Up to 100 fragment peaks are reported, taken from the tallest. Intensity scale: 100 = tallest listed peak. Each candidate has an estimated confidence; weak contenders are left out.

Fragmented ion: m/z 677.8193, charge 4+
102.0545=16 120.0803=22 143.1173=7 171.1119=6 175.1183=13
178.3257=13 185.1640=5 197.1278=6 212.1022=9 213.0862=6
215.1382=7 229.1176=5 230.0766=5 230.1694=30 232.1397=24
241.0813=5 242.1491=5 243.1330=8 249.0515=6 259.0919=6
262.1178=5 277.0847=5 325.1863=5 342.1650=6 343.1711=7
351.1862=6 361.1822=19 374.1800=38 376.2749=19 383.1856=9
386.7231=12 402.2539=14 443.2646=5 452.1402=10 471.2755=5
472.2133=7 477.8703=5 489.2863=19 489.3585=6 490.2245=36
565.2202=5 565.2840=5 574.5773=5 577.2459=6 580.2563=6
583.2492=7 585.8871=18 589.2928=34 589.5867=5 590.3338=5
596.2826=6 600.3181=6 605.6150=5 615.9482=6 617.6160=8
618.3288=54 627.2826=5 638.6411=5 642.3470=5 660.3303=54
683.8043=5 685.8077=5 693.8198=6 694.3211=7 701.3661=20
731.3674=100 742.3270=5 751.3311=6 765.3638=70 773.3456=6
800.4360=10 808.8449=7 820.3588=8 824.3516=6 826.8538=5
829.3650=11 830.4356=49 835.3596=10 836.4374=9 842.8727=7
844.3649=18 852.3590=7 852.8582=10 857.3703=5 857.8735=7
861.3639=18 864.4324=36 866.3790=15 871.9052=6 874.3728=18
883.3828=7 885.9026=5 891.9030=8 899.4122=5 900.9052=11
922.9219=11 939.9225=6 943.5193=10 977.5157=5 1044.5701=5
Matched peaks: 102.05 imm(E) | 120.08 imm(F) | 143.12 internal VA-CO | 171.11 internal VA | 175.12 y1 | 197.13 internal TI-H2O | 215.14 internal TI | 229.12 internal VE | 230.17 tag ion | 232.14 y2 | 241.08 internal EE-H2O | 242.15 internal VAA | 259.09 internal EE | 262.12 internal NF | 277.08 internal EM[+15.9949] | 343.17 y3-H2O | 361.18 y3 | 402.25 b2 | 471.28 b3-H2O | 472.21 y4-H2O | 489.29 b3 | 490.22 y4 | 589.29 y5 | 590.33 a4 | 600.32 b4-H2O | 618.33 b4 | 660.33 y6 | 701.37 b5-CH4SO | 731.37 y7 | 765.36 b5 | 773.35 y14++ | 800.44 b6-CH4SO | 830.44 y8 | 836.44 a6 | 857.37 y16-H2O++ | 857.87 y16-H2O++ iso1 | 864.43 b6 | 866.38 y16++ | 922.92 y17++ | 943.52 y9 | 977.52 b7 | 1044.57 y10
Ranking:
1) [+229.1629]-TASEM[+15.9949]VLADDNFSTIVAAVEEGR and a calcium ion in place of two protons (+37.947 Da), position not fixed by the fragments: fairly confident, 90%
Precursor neutral mass: 2707.248 Da

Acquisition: Species of origin: Mus musculus. Recorded for this sample: strain: C57BL/6J; material: quadriceps muscle; extract: TiO2 phosphopeptide enrichment (acetyl-lysine flow-through); sex: female; mixed groups: young, aged, aged + Corylin, pooled reference. The sample was digested using trypsin. Data were collected on Orbitrap Fusion Lumos.